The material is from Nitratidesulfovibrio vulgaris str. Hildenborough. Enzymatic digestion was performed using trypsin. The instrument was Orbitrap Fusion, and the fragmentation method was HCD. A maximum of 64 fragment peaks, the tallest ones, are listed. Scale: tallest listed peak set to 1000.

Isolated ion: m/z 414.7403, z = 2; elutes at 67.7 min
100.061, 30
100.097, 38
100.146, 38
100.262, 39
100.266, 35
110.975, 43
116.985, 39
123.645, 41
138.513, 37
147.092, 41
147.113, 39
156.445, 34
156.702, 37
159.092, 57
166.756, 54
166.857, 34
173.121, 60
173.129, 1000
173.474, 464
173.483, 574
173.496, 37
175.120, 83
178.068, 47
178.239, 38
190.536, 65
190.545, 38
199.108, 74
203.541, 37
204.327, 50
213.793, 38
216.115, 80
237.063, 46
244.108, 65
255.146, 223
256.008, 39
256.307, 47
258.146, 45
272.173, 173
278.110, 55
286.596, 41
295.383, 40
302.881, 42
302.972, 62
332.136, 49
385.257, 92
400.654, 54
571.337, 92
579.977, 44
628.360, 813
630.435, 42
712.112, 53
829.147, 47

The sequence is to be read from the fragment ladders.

Precursor record: m/z 414.7403 | charge 2+ | neutral mass 827.466 Da.

y series (read from the C-terminus; start 19.018, water plus a proton):
y1 175.120: +156.102 = R
y2 272.173: +97.053 = P
y3 385.257: +113.084 = L/I
y4 571.337: +186.080 = W
y5 628.360: +57.023 = G
Last y ion to whole peptide (MH+): 200.11 = tentatively L/I + S, or T + V, order unknown

So far the sequence reads <200.11>GWLPR, with masses in place of the unread parts. Leu and Ile weigh the same, so both are written L.

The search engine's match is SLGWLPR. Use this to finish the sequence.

SL accounts for the 200.11 gap (calc. 200.116).
Calculated mass 827.465 Da; observed 827.466 Da.

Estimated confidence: confident
Ion assignments: 175.120: y1; 272.173: y2; 385.257: y3; 571.337: y4; 628.360: y5; 258.146: b3; 255.146: y2-NH3; 173.129: a2; 216.115: int. GW-CO; 244.108: int. GW; 159.092: imm. W